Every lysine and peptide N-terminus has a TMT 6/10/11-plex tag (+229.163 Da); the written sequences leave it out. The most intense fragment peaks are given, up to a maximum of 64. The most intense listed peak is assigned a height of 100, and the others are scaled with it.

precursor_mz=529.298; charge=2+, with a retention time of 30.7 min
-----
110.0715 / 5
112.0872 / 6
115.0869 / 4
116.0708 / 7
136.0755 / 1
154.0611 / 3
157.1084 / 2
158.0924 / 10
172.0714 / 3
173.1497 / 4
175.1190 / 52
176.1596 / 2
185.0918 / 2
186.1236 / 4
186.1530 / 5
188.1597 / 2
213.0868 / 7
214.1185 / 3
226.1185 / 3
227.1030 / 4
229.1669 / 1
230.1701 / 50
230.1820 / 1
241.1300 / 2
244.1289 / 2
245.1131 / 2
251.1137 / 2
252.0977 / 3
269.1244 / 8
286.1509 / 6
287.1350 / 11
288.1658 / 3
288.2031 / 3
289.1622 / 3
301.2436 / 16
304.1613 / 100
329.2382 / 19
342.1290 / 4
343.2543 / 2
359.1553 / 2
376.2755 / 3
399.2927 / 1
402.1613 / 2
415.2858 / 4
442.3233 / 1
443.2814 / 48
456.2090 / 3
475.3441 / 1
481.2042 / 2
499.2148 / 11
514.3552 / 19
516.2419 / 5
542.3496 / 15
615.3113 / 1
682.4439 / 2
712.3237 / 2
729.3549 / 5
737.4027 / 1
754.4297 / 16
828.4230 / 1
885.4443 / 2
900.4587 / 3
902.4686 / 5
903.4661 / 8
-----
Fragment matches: y2 = 304.1613 | y1 = 175.1190 | cleaved tag = 230.1701 | b2 = 443.2814 | a3 = 514.3552 | b1 = 329.2382 | a1 = 301.2436 | b5 = 754.4297 | b3 = 542.3496 | y2-NH3 = 287.1350 | y4-NH3 = 499.2148 | y1-NH3 = 158.0924 | internal-PD = 213.0868 | R-NH3 immonium = 112.0872 | y2-H2O = 286.1509 | y4 = 516.2419 | y6 = 729.3549 | internal-NV-CO = 186.1236 | internal-PDE = 342.1290 | a2 = 415.2858 | internal-NV = 214.1185 | y3-NH3 = 402.1613 | y1-H2O = 157.1084 | internal-PD-CO = 185.0918 | y6-NH3 = 712.3237 | y5 = 615.3113 | b5-NH3 = 737.4027
Candidate sequences:
1. VNVPDER, 99%
Elemental formula: C42[13C]4H77N12[15N]O15; Monoisotopic mass: 1056.5767 Da; Share of listed intensity explained: 80%; Bonds covered: 5 of 6; Protein: Obg-like ATPase 1 (KIW84_014590, A0A9D5BN33); Position in protein: 66-72; Measured neutral mass: 1056.581 Da

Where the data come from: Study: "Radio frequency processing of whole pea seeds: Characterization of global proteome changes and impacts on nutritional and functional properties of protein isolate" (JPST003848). organism=Lathyrus oleraceus subsp. oleraceus. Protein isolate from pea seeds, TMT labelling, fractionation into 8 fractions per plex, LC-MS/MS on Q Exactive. Experimental condition: material: seed protein isolate. Proteins were proteolysed with trypsin. The instrument was Q Exactive, and the fragmentation method was HCD.